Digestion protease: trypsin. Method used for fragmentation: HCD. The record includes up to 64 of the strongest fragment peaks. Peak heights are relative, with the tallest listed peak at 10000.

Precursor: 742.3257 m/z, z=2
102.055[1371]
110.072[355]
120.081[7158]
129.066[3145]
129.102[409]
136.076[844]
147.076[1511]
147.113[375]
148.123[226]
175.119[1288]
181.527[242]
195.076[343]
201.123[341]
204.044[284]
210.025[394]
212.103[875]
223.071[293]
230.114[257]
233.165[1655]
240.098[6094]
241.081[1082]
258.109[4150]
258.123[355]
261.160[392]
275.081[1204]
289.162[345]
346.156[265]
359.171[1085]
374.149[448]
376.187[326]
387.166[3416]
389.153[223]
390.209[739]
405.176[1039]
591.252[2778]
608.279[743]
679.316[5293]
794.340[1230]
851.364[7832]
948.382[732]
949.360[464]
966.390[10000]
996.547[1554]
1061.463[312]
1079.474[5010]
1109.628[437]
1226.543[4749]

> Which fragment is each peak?
966.390 (y8); 851.364 (y7); 120.081 (Imm-F); 240.098 (b2-H2O); 679.316 (y5); 1079.474 (y9); 1226.543 (y10); 258.109 (b2); 387.166 (b3-H2O); 591.252 (y4-NH3); 233.165 (internal FL-CO); 102.055 (a1); 175.119 (y1); 794.340 (y6); 241.081 (b2-NH3); 405.176 (b3); 608.279 (y4); 390.209 (y3); 948.382 (y8-H2O); 949.360 (y8-NH3); 261.160 (internal FL); 289.162 (y2); 376.187 (internal FLD); 1061.463 (y9-H2O); 230.114 (a2)

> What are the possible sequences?
EQFLDGDAW[Dioxidation]TNR
P(correct): 90%

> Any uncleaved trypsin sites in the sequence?
The peptide contains none.

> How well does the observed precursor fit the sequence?
Expected m/z 742.3260; deviation -0.5 ppm.